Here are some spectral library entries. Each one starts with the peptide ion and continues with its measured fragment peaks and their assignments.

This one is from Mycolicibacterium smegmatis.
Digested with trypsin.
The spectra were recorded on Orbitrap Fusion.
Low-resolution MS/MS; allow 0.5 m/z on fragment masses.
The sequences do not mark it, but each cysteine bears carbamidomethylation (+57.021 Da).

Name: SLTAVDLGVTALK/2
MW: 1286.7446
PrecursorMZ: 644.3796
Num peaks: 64
129.2 124 y1-H2O
130.1 137 y1-NH3
136.2 88
145.2 104
147.2 88 y1
155.1 74
157.1 67
159.1 118
170.0 57
171.1 69
173.1 999 a2
175.2 182
183.2 70 b2-H2O
185.1 124
187.1 90
197.1 66
201.2 412 b2
214.1 62
215.2 63
227.2 98
229.1 73
231.2 125
242.2 79 y2-H2O
245.1 72
258.2 96
260.2 86 y2
274.1 81 a3
284.2 270 b3-H2O
302.2 112 b3
327.3 112
330.2 103
331.2 132 y3
355.2 223 b4-H2O
373.2 99 b4
384.4 69
409.2 57
411.5 65
428.3 59
432.3 220 y4
452.0 57
454.5 79
456.2 69
486.5 60
531.3 65 y5
555.3 58
557.4 88
558.4 58
588.3 237 y6
626.2 65
633.5 66
651.9 60
656.5 58
701.6 140 y7
728.5 87
729.4 95 a8
816.5 300 y8
817.4 79 y8 M+1
845.6 89
915.6 278 y9
916.6 111 y9 M+1
986.6 182 y10
987.5 80 y10 M+1
1087.6 221 y11
1088.6 65 y11 M+1
Est. probability: 0.99